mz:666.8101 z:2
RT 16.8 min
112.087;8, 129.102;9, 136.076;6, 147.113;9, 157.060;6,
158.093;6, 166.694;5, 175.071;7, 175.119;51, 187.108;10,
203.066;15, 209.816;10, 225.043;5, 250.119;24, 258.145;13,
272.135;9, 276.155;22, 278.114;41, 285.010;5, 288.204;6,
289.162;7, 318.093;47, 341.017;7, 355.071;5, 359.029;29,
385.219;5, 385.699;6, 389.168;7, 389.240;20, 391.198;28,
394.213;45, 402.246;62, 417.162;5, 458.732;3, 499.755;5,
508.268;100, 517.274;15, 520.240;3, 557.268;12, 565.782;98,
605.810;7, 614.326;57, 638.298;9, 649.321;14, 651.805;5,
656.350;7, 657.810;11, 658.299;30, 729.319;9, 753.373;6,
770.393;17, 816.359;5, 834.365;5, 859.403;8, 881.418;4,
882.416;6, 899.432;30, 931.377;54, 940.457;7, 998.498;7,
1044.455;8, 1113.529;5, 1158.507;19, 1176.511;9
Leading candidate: SDDVENRDINR (0.99)
Monoisotopic mass: 1331.6066 Da
Precursor error: -0.7 ppm
Matched intensity: 63%
Source protein: Protein-arginine kinase (mcsB, Q18CB0)
Assignments:
112.087;8 = immonium R-NH3, 129.102;9 = ?, 136.076;6 = ?, 147.113;9 = ?, 157.060;6 = ?,
158.093;6 = y1-NH3, 166.694;5 = ?, 175.071;7 = a2, 175.119;51 = y1, 187.108;10 = ?,
203.066;15 = b2, 209.816;10 = ?, 225.043;5 = ?, 250.119;24 = ?, 258.145;13 = ?,
272.135;9 = y2-NH3, 276.155;22 = ?, 278.114;41 = ?, 285.010;5 = ?, 288.204;6 = ?,
289.162;7 = y2, 318.093;47 = b3, 341.017;7 = ?, 355.071;5 = ?, 359.029;29 = ?,
385.219;5 = y3-NH3, 385.699;6 = y6-NH3 2+, 389.168;7 = a4, 389.240;20 = ?, 391.198;28 = ?,
394.213;45 = y6 2+, 402.246;62 = y3, 417.162;5 = b4, 458.732;3 = y7 2+, 499.755;5 = y8-NH3 2+,
508.268;100 = y8 2+, 517.274;15 = y4, 520.240;3 = ?, 557.268;12 = y9-NH3 2+, 565.782;98 = y9 2+,
605.810;7 = ?, 614.326;57 = ?, 638.298;9 = ?, 649.321;14 = ?, 651.805;5 = ?,
656.350;7 = y5-NH3, 657.810;11 = precursor-H2O 2+, 658.299;30 = precursor-NH3 2+, 729.319;9 = ?, 753.373;6 = ?,
770.393;17 = y6-NH3, 816.359;5 = ?, 834.365;5 = ?, 859.403;8 = ?, 881.418;4 = ?,
882.416;6 = ?, 899.432;30 = y7-NH3, 931.377;54 = b8, 940.457;7 = ?, 998.498;7 = y8-NH3,
1044.455;8 = b9, 1113.529;5 = y9-NH3, 1158.507;19 = b10, 1176.511;9 = ?

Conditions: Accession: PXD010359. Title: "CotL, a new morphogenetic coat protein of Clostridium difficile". Sample species: Clostridioides difficile 630. Recorded for this sample: strain: 630; material: spores; extract: total spore proteins, urea 8 M. The enzyme used for digestion was trypsin. For these measurements the instrument was Q Exactive HF and fragmentation was done by HCD.